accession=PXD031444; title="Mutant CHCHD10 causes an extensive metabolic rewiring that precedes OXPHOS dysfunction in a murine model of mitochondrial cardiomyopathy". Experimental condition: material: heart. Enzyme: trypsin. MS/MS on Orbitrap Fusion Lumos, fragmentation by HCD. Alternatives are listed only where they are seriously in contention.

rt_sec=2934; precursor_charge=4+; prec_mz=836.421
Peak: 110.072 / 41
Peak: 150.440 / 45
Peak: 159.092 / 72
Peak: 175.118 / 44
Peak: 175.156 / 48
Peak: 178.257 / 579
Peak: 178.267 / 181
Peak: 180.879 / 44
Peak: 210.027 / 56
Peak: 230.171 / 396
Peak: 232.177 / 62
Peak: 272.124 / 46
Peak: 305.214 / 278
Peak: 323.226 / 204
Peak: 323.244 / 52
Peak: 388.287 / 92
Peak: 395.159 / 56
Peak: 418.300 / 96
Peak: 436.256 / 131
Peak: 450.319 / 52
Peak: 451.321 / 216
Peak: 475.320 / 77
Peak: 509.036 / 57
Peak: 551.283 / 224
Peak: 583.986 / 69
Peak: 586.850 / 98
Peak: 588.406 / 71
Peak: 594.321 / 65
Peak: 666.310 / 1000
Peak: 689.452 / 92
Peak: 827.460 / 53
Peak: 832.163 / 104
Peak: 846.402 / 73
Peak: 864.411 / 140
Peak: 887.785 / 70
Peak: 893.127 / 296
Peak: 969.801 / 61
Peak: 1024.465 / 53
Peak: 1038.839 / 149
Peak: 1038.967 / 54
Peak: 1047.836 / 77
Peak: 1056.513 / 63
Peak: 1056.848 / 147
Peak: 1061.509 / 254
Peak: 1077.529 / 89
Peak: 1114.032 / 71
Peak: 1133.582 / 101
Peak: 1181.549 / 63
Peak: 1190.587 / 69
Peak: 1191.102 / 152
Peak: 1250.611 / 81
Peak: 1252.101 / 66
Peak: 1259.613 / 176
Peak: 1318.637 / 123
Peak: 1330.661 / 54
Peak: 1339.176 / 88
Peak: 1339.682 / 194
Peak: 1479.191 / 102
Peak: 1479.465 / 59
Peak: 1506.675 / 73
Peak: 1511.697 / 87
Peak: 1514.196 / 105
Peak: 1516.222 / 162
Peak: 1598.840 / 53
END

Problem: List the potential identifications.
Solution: [TMTpro]-MDDPTVNWSNERYEEC[Carbamidomethyl]K[TMTpro]EK[TMTpro]
Confidence in the match: secure

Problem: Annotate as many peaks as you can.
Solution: 451.32 y1, 586.85 y4++, 583.99 y8+++, 1133.58 y12++, 1190.59 y13++, 1339.18 y16++, 893.13 y16+++, 969.80 y18+++, 436.26 b1, 551.28 b2, 666.31 b3, 864.41 b5, 1077.53 b7, 1330.66 y16-NH3++, 846.40 b5-H2O, 832.16 prec-NH3++++, 159.09 W immonium, 305.21 whole tag, 1339.68 y16++ iso1